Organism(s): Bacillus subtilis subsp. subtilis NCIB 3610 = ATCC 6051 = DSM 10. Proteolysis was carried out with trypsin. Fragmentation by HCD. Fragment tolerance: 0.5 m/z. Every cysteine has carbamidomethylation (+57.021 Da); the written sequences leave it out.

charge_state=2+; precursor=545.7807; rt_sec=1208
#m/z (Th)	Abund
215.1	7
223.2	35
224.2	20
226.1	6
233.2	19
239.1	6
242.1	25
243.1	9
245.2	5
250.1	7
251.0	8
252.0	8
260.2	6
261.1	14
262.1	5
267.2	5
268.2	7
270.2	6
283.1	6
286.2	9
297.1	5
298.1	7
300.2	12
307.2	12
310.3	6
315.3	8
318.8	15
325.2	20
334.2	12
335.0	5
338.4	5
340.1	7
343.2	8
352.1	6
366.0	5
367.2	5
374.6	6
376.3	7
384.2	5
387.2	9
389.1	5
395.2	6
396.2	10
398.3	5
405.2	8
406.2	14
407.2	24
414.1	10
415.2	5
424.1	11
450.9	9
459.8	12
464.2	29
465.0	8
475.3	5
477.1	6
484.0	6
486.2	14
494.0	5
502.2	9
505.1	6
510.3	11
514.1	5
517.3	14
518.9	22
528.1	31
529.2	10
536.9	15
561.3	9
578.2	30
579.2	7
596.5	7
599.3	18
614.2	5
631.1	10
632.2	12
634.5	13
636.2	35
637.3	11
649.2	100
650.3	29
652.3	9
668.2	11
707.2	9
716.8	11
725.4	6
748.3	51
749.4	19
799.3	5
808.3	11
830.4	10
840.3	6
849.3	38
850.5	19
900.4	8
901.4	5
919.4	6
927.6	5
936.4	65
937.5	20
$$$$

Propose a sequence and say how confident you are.
GPSTVANGPYK (high, 99%)

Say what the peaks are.
y3 = 407.2 | y4 = 464.2 | y5 = 578.2 | y6 = 649.2 | y7 = 748.3 | y7++ = 374.6 | y8 = 849.3 | y9 = 936.4 | y10++ = 517.3 | b3 = 242.1 | b4 = 343.2 | y6-NH3 = 632.2 | y9-NH3 = 919.4 | b5-H2O = 424.1 | y6++ or b4-H2O = 325.2 | prec-H2O++ = 536.9 | y4 isotope = 465.0 | y5 isotope = 579.2 | y6 isotope = 650.3 | y7 isotope = 749.4 | y8 isotope = 850.5 | y9 isotope = 937.5

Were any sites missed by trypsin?
No missed sites.

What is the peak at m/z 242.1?
m/z 242.1 is labelled b3, which refers to the first 3 residues (GPS), charge 1+.

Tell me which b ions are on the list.
b3 and b4.

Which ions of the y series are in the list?
y3, y4, y5, y6, y7, y8, y9 and y10.